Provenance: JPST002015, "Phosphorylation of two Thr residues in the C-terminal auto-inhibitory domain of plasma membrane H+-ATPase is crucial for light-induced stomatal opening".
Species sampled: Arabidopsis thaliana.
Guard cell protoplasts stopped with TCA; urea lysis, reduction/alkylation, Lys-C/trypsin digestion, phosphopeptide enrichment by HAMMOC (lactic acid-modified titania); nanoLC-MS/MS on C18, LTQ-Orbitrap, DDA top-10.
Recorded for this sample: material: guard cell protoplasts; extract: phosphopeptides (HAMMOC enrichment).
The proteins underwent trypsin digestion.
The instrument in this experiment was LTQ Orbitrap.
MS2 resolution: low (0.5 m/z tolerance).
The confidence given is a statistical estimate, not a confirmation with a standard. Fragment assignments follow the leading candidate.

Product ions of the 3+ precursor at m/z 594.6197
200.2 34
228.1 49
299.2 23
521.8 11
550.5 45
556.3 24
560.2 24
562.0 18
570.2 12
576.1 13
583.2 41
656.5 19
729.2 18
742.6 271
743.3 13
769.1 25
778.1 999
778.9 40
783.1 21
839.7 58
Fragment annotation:
y(10)^2+ 550.5
y(14)^2+ 742.6
y(15)^2+ +A 778.1
b(2) +NL 228.1
b(3) +A 299.2
b(15)^2+ 783.1
Shortlist:
1. NLAGDVIGT[+79.9663]RTEAADAK, 0.50
2. NLAGDVIGTRT[+79.9663]EAADAK, 0.45
The doubt is over which residue is modified.
Observed mass: 1780.837 Da